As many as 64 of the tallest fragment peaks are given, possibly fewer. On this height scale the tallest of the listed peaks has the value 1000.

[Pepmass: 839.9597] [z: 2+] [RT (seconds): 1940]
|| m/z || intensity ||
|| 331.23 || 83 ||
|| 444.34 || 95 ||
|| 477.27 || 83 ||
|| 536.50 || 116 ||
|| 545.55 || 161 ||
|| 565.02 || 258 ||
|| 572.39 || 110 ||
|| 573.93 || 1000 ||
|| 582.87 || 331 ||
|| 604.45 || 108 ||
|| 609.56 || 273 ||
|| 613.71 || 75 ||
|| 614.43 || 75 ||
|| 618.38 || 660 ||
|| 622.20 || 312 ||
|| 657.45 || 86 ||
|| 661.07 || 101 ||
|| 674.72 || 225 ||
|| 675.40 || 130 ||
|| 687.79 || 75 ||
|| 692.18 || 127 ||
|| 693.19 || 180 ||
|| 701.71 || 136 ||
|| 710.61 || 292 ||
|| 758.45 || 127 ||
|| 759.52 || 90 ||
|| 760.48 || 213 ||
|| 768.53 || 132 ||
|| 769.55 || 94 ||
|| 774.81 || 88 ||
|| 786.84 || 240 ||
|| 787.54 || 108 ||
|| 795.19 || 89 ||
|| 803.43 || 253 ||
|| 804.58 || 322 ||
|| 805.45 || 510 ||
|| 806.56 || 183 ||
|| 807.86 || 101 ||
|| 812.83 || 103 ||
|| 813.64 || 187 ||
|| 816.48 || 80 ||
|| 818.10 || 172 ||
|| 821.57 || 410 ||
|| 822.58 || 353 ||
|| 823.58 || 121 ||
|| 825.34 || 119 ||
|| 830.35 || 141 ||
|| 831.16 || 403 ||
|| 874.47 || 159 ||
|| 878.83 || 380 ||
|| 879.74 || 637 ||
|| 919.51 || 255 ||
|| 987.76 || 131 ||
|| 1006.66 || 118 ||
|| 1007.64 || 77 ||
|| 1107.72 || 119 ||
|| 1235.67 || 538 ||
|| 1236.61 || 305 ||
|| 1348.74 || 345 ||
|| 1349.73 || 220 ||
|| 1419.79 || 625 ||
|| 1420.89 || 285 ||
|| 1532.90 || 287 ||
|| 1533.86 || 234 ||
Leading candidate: YSE(+57.02)RVLNSTGALALK
Chance of being right: 70%
Other contenders: none found
Neutral mass: 1677.905 Da
Fragment annotation:
b11++: 618.38
b13+: 1419.79
b11+: 1235.67
b6+: 805.45
prec-H2O++: 831.16
b12+: 1348.74
b10++: 582.87
y12++: 622.20
b11+ iso1: 1236.61
b13++: 710.61
b14+: 1532.90
b13+ iso1: 1420.89
b7+: 919.51
b14+ iso1: 1533.86
b12+ iso1: 1349.73
y8+: 760.48
b6+ iso1: 806.56
y9+: 874.47
y10+: 987.76
b5-NH3+: 675.40
b9+: 1107.72
b8+: 1006.66
y6+: 572.39
b6-H2O+: 787.54
y4+: 444.34
y3+: 331.23
b8+ iso1: 1007.64

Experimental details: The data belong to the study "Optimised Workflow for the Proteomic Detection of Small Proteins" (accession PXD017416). The sample is from Bacillus subtilis subsp. subtilis str. 168. Sample conditions: strain: 168 trp+; material: cells (intracellular proteins); extract: Lys-C digest; method: LTQ Orbitrap Elite, CID. Fragment ions were generated by CID. MS2 resolution: low (0.5 m/z tolerance).